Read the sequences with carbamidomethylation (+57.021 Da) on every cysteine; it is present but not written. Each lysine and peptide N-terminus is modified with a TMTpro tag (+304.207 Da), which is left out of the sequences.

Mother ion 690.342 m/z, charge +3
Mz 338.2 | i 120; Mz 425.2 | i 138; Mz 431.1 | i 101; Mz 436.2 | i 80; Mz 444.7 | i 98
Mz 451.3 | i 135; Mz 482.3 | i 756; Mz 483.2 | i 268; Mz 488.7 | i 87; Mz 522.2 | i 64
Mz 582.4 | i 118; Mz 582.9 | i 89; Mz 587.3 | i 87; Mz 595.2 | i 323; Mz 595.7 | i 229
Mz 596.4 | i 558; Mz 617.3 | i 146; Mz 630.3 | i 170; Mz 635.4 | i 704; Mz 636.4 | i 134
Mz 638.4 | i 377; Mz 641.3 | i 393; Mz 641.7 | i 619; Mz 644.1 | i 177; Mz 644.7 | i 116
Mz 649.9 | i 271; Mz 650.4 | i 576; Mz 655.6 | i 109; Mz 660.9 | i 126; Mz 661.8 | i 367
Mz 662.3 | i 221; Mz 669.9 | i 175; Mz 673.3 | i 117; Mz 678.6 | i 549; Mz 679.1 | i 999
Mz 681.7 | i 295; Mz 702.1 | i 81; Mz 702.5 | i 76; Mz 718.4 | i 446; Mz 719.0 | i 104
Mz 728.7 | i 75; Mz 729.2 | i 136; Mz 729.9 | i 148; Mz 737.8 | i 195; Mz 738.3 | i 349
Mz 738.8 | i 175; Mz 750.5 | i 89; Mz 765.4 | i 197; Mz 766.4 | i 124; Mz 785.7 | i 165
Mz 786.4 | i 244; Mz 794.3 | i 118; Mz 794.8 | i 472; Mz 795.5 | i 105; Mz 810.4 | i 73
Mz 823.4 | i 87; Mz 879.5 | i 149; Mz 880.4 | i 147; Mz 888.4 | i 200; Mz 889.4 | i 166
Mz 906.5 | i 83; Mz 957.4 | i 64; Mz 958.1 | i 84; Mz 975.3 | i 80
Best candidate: YM(ox)SWSNTNGLLGSYR
Conf.: 0.90
Share of listed intensity explained: 25%
Backbone bonds with an ion: 8 of 14
Species: Streptomyces formicae
Neutral mass: 2068.004 Da
Labelled peaks:
338.2 → y2
425.2 → y3
482.3 → y4
483.2 → y4+i
595.2 → y5
595.7 → b7²⁺
702.5 → b3
728.7 → b10-H2O²⁺
738.3 → b10²⁺
765.4 → y7
766.4 → y7+i
794.8 → b11²⁺
879.5 → y8
888.4 → b4
957.4 → b5-H2O

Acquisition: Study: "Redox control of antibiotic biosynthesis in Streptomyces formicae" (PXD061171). The sample was taken from Streptomyces formicae. Conditions of this sample: material: whole-cell biomass; medium: SFM agar; time: 5 days growth. The digesting enzyme was trypsin. Precursors were fragmented using CID; instrument: Orbitrap Eclipse. Expect fragment mass errors of up to 0.5 m/z.